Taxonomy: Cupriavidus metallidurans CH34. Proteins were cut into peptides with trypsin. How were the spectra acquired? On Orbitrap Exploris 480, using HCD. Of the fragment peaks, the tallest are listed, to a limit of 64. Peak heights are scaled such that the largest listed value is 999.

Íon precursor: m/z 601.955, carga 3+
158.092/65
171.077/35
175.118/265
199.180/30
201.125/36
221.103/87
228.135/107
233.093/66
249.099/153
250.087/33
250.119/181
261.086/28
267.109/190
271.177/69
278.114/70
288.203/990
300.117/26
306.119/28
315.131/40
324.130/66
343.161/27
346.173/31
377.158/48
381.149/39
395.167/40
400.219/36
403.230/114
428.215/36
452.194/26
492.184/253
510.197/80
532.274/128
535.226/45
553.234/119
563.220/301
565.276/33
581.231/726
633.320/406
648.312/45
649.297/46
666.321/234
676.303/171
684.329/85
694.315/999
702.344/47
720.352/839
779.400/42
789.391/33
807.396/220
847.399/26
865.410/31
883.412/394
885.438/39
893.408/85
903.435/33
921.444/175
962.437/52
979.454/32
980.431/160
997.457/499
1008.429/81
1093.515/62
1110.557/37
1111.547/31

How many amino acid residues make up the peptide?
The peptide is 16 residues long.

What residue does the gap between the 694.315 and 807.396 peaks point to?
The distance between the peaks is 113.081, which fits the residue mass of leucine or isoleucine (L/I), 113.084.

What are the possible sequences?
EHGADALINYSTEDLR, probability 99%

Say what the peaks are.
  694.315 b7
  288.203 y2
  720.352 y6
  581.231 b6
  997.457 y8
  633.320 y5
  883.412 y7
  563.220 b6-H2O
  175.118 y1
  492.184 b5-H2O
  666.321 a7
  807.396 b8
  267.109 b2
  250.119 internal-NY-CO
  921.444 b9
  676.303 b7-H2O
  980.431 y8-NH3
  249.099 b2-H2O
  532.274 y4
  553.234 a6
  403.230 y3
  228.135 internal-IN
  510.197 b5
  278.114 internal-NY
  271.177 y2-NH3
  324.130 b3
  158.092 y1-NH3
  1093.515 y9-NH3
  377.158 b4-H2O
  702.344 y6-H2O
  779.400 a8
  395.167 b4
  315.131 internal-GADA
  381.149 internal-HGAD
  789.391 b8-H2O
  903.435 b9-H2O
  979.454 y8-H2O
  865.410 y7-H2O
  306.119 b3-H2O

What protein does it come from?
NADPH:quinone oxidoreductase (Rmet_2119, Q1LLH8), residues 219 to 234.

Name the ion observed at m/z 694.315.
Peak m/z 694.315 -> b7: the first 7 residues (EHGADAL), charge 1+.